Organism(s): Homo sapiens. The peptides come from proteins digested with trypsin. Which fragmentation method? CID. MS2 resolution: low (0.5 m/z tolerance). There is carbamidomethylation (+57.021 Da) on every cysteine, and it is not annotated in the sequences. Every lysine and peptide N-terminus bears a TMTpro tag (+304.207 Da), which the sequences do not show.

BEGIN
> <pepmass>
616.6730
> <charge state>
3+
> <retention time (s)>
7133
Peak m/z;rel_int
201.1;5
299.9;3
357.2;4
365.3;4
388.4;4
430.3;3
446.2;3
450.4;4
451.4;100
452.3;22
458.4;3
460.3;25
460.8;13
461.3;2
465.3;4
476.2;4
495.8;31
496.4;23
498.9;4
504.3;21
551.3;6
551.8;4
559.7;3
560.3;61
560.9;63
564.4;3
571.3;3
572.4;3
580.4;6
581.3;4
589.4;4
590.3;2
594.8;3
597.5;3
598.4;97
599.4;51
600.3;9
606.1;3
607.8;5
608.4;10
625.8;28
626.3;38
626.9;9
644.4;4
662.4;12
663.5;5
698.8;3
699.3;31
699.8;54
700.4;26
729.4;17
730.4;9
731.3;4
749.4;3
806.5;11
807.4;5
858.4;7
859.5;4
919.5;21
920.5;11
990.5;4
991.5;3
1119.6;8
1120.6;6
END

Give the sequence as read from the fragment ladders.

Precursor at m/z 616.6730 and 3+, hence neutral mass 1846.997 Da.

y ions in order from the C-terminus, measured from water plus a proton (19.018):
y1 451.4: +432.4 = K(+304.21)
y2 598.4: +147.0 = F
y3 729.4: +131.0 = M
y4 858.4: +129.0 = E
MH+ exceeds the last y ion by 989.6, corresponding to a gap of unknown composition

b ladder, starting at 1.007 for a proton, read from the N-terminus:
b? 662.4: +661.4 = a gap of unknown composition
b? 749.4: +87.0 = S
b? 806.5: +57.1 = G
b? 919.5: +113.0 = L/I
b? 990.5: +71.0 = A
b? 1119.6: +129.1 = E
Subtract the last b ion from the whole peptide (MH+, less water): 710.4 = a gap of unknown composition

What the steps support is (661.4 Da)SGLAEMFK; they leave the rest open. L is written for L/I.

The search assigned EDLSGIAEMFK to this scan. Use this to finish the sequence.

(+304.21)-EDL weighs 661.361, for the gap of 661.4.
The whole peptide comes to 1847.000 Da, against 1846.997 measured.

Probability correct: 99%
Identified fragments: 299.9 (y2 2+), 365.3 (y3 2+), 451.4 (y1), 452.3 (y1 13C), 460.3 (b6 2+), 465.3 (y5 2+), 495.8 (b7 2+), 560.3 (b8 2+), 580.4 (y2-H2O), 598.4 (y2), 625.8 (b9 2+), 644.4 (b3-H2O), 662.4 (b3), 663.5 (b3 13C), 699.8 (b10 2+), 729.4 (y3), 730.4 (y3 13C), 749.4 (b4), 806.5 (b5), 807.4 (b5 13C), 858.4 (y4), 859.5 (y4 13C), 919.5 (b6), 920.5 (b6 13C), 990.5 (b7), 991.5 (b7 13C), 1119.6 (b8), 1120.6 (b8 13C)